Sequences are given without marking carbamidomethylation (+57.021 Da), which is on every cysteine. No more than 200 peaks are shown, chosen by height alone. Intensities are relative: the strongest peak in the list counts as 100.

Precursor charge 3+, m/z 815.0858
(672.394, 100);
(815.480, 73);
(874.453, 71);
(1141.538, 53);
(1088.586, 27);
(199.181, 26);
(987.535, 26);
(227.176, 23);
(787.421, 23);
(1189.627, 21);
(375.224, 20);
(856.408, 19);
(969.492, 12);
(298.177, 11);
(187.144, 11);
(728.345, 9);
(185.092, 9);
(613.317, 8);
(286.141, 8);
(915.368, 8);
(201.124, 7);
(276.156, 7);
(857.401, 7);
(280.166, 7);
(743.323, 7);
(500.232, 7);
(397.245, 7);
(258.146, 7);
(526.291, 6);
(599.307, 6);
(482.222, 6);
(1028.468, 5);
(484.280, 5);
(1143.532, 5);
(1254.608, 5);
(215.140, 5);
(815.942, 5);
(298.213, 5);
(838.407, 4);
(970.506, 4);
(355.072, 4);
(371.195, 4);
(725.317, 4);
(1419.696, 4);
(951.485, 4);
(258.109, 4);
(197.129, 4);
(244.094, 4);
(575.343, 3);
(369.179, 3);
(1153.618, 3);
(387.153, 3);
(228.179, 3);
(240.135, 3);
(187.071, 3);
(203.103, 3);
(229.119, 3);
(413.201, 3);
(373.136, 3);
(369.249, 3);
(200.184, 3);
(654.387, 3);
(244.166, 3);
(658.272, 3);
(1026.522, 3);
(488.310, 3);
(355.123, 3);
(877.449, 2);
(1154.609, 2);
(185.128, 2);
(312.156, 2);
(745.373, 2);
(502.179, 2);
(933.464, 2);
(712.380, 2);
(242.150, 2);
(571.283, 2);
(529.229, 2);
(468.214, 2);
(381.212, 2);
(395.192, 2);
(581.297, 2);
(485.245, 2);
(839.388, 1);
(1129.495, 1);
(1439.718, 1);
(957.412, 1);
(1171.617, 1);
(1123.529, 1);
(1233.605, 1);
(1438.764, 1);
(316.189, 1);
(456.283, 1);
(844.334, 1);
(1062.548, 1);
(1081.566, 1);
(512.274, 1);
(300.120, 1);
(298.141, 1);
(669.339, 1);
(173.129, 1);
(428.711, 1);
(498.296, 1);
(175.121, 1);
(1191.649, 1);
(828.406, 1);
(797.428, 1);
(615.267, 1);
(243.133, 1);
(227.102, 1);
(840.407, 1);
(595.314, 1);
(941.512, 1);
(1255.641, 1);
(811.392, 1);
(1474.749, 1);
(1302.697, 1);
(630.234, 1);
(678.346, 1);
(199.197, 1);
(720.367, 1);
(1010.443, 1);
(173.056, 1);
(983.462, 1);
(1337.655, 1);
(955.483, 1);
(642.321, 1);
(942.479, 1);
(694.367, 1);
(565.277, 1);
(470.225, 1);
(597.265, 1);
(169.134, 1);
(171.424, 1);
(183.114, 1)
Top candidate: ILAGEEDQLGDITTLSDPSIVEK
Estimated probability: 99%
PTMs: none | Elemental formula: C105H175N25O41 | Calculated monoisotopic mass: 2442.2377 Da | Mass error: -0.9 ppm | Matched intensity: 73% | Backbone bonds with an ion: 19 of 22 | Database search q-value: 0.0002 | Organism: Verticillium dahliae | Order not fixed by the main ion series: G4-E5, E22-K23
Explained peaks: int. GD at 173.06, int. LS-CO at 173.13, int. LS-H2O at 183.11, int. PS at 185.09, int. LA at 185.13, int. GE at 187.07, int. IT-CO at 187.14, int. IT-H2O at 197.13, a(2) at 199.18, a(2)+i at 200.18, int. LS at 201.12, int. TT at 203.10, int. IT at 215.14, b(2) at 227.18, b(2)+i at 228.18, int. DI at 229.12, int. QL at 242.15, int. DQ at 244.09, int. AGE at 258.11, y(2)-H2O at 258.15, y(2) at 276.16, int. PSI-H2O at 280.17, int. LGD at 286.14, int. PSI at 298.18, b(3) at 298.21, int. SDP at 300.12, int. ITT at 316.19, int. EDQ-H2O at 355.12, int. LAGE at 371.20, int. EDQ at 373.14, y(3) at 375.22, int. AGEE at 387.15, int. PSIV at 397.25, int. LSDP at 413.20, a(5) at 456.28, b(5) at 484.28, y(4) at 488.31, int. EEDQ at 502.18, int. PSIVE at 526.29, y(5) at 575.34, y(11)^2 at 595.31, b(6) at 613.32, y(6)-H2O at 654.39, y(6) at 672.39, b(7) at 728.35, y(7) at 787.42, a(8) at 828.41, b(8)-H2O at 838.41, b(8)-NH3 at 839.39, b(8) at 856.41, y(8) at 874.45, b(9)-H2O at 951.49, b(9) at 969.49, y(9) at 987.54, b(10) at 1026.52, y(10) at 1088.59, b(11)-H2O at 1123.53, b(11) at 1141.54, y(11)-H2O at 1171.62, y(11) at 1189.63, b(12) at 1254.61, b(13)-H2O at 1337.66, y(14) at 1474.75

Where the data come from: Sample source (organism): Verticillium dahliae JR2. Sample conditions: strain: JR2; material: mycelium; medium: simulated xylem medium; time: 2 days; extract: GFP pull-down eluate. Enzyme: trypsin. Spectra were acquired on Q Exactive HF. Multiply charged fragments may be listed at their singly charged m/z, since the data were charge-deconvoluted.